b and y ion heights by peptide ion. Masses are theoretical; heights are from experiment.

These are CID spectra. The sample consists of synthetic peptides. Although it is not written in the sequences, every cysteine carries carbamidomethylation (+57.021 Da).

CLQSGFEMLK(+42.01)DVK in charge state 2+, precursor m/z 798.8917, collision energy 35
246.181;170 y2, 274.122;110 b2, 361.208;180 y3, 402.181;240 b3, 489.213;90 b4, 531.314;400 y4, 546.234;60 b5, 644.398;340 y5,
662.334;230 y11++, 676.305;80 b11++, 693.302;180 b6, 718.876;20 y12++, 725.839;20 b12++, 775.438;360 y6, 822.345;100 b7, 904.481;519 y7,
953.386;120 b8, 1051.549;320 y8, 1066.470;240 b9, 1108.571;609 y9, 1195.603;999 y10, 1236.575;280 b10, 1323.661;430 y11, 1351.602;140 b11,
1450.671;210 b12

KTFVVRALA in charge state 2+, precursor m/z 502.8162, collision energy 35
230.150;60 b2, 314.711;20 y6++, 366.232;10 b6++, 377.218;10 b3, 388.245;20 y7++, 401.750;20 b7++, 430.277;100 y4, 438.769;30 y8++,
458.292;310 b8++, 476.287;100 b4, 529.346;190 y5, 575.355;30 b5, 628.414;220 y6, 731.456;20 b6, 775.482;669 y7, 802.493;10 b7,
876.530;999 y8

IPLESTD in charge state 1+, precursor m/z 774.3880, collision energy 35
235.092;20 y2, 322.124;40 y3, 324.228;140 b3, 451.167;110 y4, 453.271;879 b4, 540.303;480 b5, 564.251;60 y5, 641.350;240 b6,
661.304;999 y6

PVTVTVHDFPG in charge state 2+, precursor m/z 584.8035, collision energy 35
173.092;220 y2, 197.128;100 b2, 286.627;50 y5++, 298.176;50 b3, 320.160;60 y3, 397.245;50 b4, 425.227;90 b8++, 435.187;20 y4,
498.292;180 b5, 547.287;180 b10++, 572.246;220 y5, 597.361;30 b6, 671.315;60 y6, 734.420;50 b7, 772.362;140 y7, 849.446;100 b8,
871.431;70 y8, 972.479;400 y9, 996.515;999 b9, 1071.547;20 y10

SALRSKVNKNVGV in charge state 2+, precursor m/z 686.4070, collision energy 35
388.219;20 y4, 428.262;30 b4, 428.754;90 b8++, 492.801;190 b9++, 515.294;20 b5, 516.314;40 y5, 549.823;110 b10++, 550.830;30 y10++,
599.357;999 b11++, 627.867;250 b12++, 630.357;100 y6, 643.389;50 b6, 729.425;20 y7, 742.457;120 b7, 856.500;70 b8, 857.520;50 y8,
944.552;20 y9, 984.595;180 b9

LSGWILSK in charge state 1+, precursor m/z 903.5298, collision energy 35
347.229;390 y3, 444.224;639 b4, 460.313;360 y4, 557.308;999 b5, 646.392;100 y5, 670.392;470 b6, 703.414;400 y6, 757.424;200 b7,
790.446;130 y7